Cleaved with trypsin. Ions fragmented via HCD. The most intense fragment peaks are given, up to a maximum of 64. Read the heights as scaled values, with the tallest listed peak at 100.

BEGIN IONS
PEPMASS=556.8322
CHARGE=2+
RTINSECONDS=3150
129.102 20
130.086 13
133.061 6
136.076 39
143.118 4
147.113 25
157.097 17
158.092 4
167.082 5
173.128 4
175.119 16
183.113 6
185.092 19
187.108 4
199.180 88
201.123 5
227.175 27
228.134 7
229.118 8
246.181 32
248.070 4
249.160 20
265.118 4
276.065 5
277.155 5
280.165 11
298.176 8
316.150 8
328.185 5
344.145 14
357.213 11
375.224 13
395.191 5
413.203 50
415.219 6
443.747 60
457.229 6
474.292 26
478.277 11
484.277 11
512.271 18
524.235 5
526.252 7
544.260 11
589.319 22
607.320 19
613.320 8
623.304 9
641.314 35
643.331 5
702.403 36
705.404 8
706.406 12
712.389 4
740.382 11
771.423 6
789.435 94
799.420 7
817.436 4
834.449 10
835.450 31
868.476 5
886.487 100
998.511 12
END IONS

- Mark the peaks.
  147.113 [y1] | 246.181 [y2] | 375.224 [y3] | 474.292 [y4] | 589.319 [y5] | 702.403 [y6] | 789.435 [y7] | 886.487 [y8] | 443.747 [y8^2+] | 227.175 [b2] | 129.102 [y1-H2O] | 130.086 [y1-NH3] | 357.213 [y3-H2O] | 771.423 [y7-H2O] | 868.476 [y8-H2O] | 199.180 [a2] | 157.097 [internal PS-CO] | 167.082 [internal PS-H2O] | 173.128 [internal SL-CO] | 183.113 [internal SL-H2O] | 185.092 [internal PS] | 201.123 [internal SL] | 229.118 [internal LD] | 280.165 [internal LPS-H2O] | 298.176 [internal LPS] | 316.150 [internal SLD] | 328.185 [internal LDV] | 344.145 [internal DVE] | 413.203 [internal PSLD] | 415.219 [internal SLDV] | 457.229 [internal LDVE] | 512.271 [internal PSLDV] | 641.314 [internal PSLDVE]

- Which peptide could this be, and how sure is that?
  ILPSLDVEVK (confident, 99%)

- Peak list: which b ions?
  b2.

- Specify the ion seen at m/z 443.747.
  Peak at m/z 443.747, assigned y8^2+: the last 8 residues (PSLDVEVK), charge 2+.

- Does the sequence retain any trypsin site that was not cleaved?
  It has none.